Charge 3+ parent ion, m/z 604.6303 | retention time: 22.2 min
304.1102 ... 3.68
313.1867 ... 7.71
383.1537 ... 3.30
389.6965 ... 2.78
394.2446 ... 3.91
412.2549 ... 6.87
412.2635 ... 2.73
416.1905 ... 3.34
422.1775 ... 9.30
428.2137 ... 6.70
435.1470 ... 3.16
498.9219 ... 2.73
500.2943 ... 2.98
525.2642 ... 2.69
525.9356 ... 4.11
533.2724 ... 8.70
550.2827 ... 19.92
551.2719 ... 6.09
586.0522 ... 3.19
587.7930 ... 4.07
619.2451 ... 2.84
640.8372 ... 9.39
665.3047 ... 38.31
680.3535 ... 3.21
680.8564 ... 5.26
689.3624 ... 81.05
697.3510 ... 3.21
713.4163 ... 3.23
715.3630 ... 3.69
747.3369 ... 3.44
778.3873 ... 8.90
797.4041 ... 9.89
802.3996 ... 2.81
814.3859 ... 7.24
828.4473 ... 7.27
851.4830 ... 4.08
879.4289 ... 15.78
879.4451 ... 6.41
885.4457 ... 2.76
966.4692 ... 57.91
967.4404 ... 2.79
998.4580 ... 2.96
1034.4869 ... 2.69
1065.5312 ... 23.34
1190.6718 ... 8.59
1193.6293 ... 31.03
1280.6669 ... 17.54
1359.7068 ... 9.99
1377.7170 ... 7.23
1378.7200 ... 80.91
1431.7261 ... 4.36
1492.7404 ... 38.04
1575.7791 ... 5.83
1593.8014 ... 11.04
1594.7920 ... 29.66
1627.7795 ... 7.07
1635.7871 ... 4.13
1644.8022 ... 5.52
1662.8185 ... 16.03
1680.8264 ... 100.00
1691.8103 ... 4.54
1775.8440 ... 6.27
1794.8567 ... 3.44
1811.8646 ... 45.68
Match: MSTDPSKVSTIDKC[Carbamidomethyl]SR
Reliability: 0.99
Chemical formula: C72H126N22O28S2; Calculated mass: 1810.8553 Da; Mass error: +7.6 ppm; Share of listed intensity explained: 71%; Source protein: DUF4843 domain-containing protein (D1632_03605, A0A3M7LHJ0); Location: 228-243; Protein's organism: Chryseobacterium nematophagum
Matched peaks: 313.1867 internal-PSK; 389.6965 y6++; 412.2549 internal-PSKV; 422.1775 y3; 428.2137 internal-DPSK; 435.1470 b4; 533.2724 y9++; 550.2827 y4; 619.2451 b6; 640.8372 y11++; 665.3047 y5; 680.3535 y12-H2O++; 680.8564 y12-NH3++; 689.3624 y12++; 747.3369 b7; 778.3873 y6; 797.4041 y14++; 879.4289 y7; 966.4692 y8; 1034.4869 b10; 1065.5312 y9; 1193.6293 y10; 1280.6669 y11; 1359.7068 y12-H2O; 1377.7170 y12; 1492.7404 y13; 1575.7791 y14-H2O; 1593.8014 y14; 1662.8185 y15-H2O; 1680.8264 y15; 1811.8646 parent

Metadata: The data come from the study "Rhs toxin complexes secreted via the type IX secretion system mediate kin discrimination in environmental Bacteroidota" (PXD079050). This one is from Chryseobacterium nematophagum. Sample details: material: culture supernatant (secreted proteins); genotype: wild type; time: overnight culture; extract: TCA precipitation. Proteins were cut into peptides with trypsin. Source instrument: timsTOF HT.